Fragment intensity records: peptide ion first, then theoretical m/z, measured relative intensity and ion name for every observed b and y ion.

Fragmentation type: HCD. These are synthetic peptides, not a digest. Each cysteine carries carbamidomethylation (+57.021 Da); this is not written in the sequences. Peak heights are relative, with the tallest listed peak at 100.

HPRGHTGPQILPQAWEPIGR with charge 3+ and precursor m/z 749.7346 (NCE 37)
175.119	58	y1+
372.188	14	b7++
420.715	21	b8++
442.277	33	y4+
484.744	85	b9++
541.286	13	b10++
571.320	10	y5+
585.300	16	b5+
757.399	21	y6+
828.436	26	y7+
956.495	14	y8+
1053.548	100	y9+
1055.569	19	y19++
1166.632	15	y10+

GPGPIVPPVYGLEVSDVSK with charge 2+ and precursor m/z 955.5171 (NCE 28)
147.113	1	y1+
155.081	3	b2+
212.103	1	b3+
234.145	4	y2+
309.156	1	b4+
333.213	3	y3+
422.240	16	b5+
521.308	100	b6+
535.272	2	y5+
618.361	4	b7+
634.341	3	y6+
695.367	29	y13++
744.901	1	y14++
763.383	2	y7+
814.482	3	b9+
849.969	4	y16++
876.467	2	y8+
878.480	1	y17++
927.006	1	y18++
933.489	3	y9+
977.545	1	b10+
1096.552	5	y10+
1195.620	1	y11+
1276.694	1	b13+
1292.673	6	y12+
1389.726	100	y13+
1488.794	5	y14+

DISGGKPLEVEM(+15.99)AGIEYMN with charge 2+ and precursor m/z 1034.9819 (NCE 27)
133.061	27	y1+
229.118	16	b2+
264.101	71	y2+
427.165	35	y3+
556.207	16	y4+
558.288	29	b6+
672.329	46	b13++
700.840	100	b14++
757.382	32	b15++
821.903	35	b16++
897.468	32	b9+
903.435	36	b17++
996.536	37	b10+

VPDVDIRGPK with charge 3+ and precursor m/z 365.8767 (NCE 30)
147.113	6	y1+
197.128	4	b2+
244.166	5	y2+
285.690	100	y5++
301.187	11	y3+
312.155	15	b3+
343.203	8	y6++
392.737	31	y7++
450.251	42	y8++
457.288	14	y4+
498.777	66	y9++
526.251	3	b5+
570.372	66	y5+
685.399	61	y6+
784.468	37	y7+
899.495	62	y8+

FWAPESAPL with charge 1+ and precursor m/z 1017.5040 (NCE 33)
229.155	100	y2+
300.192	11	y3+
334.155	65	b2+
405.192	29	b3+
502.245	6	b4+
613.319	37	y6+
684.356	7	y7+
718.320	13	b6+
789.357	32	b7+

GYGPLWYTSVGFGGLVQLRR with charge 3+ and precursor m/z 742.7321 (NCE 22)
175.119	3	y1+
221.092	10	b2+
278.114	8	b3+
488.250	18	b5+
551.828	6	y10++
644.878	8	y12++
674.330	30	b6+
695.402	38	y13++
776.933	100	y14++
837.393	7	b7+
869.973	60	y15++
926.515	8	y16++
975.041	15	y17++
1003.552	30	y18++

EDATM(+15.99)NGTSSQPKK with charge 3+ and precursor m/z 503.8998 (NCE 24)
147.113	10	y1+
337.695	16	y6++
372.261	8	y3+
416.730	27	y8++
473.751	51	y9++
547.269	96	y10++
597.793	100	y11++
633.311	58	y12++
674.383	10	y6+
682.293	5	b13++
690.825	17	y13++

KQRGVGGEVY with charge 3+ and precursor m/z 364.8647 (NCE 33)
182.081	100	y1+
281.150	1	y2+
313.690	3	b6++
342.201	17	b7++
406.722	37	b8++
413.262	10	b3+
456.257	3	b9++
470.283	3	b4+
569.352	7	b5+
626.373	6	b6+
683.395	28	b7+
812.437	80	b8+

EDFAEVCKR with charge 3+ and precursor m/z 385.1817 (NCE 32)
175.119	100	y1+
232.126	10	y3++
281.660	23	y4++
303.214	16	y2+
346.181	20	y5++
381.700	71	y6++
455.234	12	y7++
463.245	67	y3+
562.313	74	y4+
691.356	46	y5+
762.393	32	y6+

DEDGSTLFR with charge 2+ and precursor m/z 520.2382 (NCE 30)
175.119	8	y1+
245.077	42	b2+
322.187	13	y2+
360.104	7	b3+
417.125	2	b4+
435.271	11	y3+
504.157	1	b5+
536.319	22	y4+
623.351	14	y5+
680.373	49	y6+
795.400	100	y7+
924.442	1	y8+

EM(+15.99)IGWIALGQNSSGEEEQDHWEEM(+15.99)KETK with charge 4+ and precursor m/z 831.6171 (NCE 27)
147.113	16	y1+
248.160	9	y2+
261.130	21	y6+++
277.085	25	b2+
390.169	14	b3+
391.192	8	y6++
447.191	17	b4+
633.270	34	b5+
746.354	48	b6+
817.391	100	b7+
867.867	17	y13++
930.475	22	b8+
932.389	16	y14++
960.899	50	y15++
987.497	15	b9+
1004.415	60	y16++
1047.932	53	y17++
1104.953	70	y18++
1197.493	49	y20++

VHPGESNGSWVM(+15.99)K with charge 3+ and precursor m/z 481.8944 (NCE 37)
147.113	24	y1+
237.135	100	b2+
294.148	52	y2+
393.217	42	y3+
520.251	9	b5+
579.296	20	y4+
607.283	8	b6+
666.328	4	y5+
723.349	4	y6+
778.348	4	b8+

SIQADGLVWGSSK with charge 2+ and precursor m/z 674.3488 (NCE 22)
147.113	3	y1+
201.123	33	b2+
234.145	6	y2+
321.177	5	y3+
329.182	40	b3+
378.198	24	y4+
400.219	15	b4+
474.743	1	y9++
515.246	10	b5+
564.278	45	y5+
572.267	3	b6+
574.291	100	y11++
630.833	4	y12++
663.346	27	y6+
685.352	9	b7+
776.430	6	y7+
784.420	10	b8+
833.452	30	y8+
948.479	39	y9+
970.499	6	b9+
1019.516	72	y10+
1027.521	2	b10+
1114.553	2	b11+
1147.574	41	y11+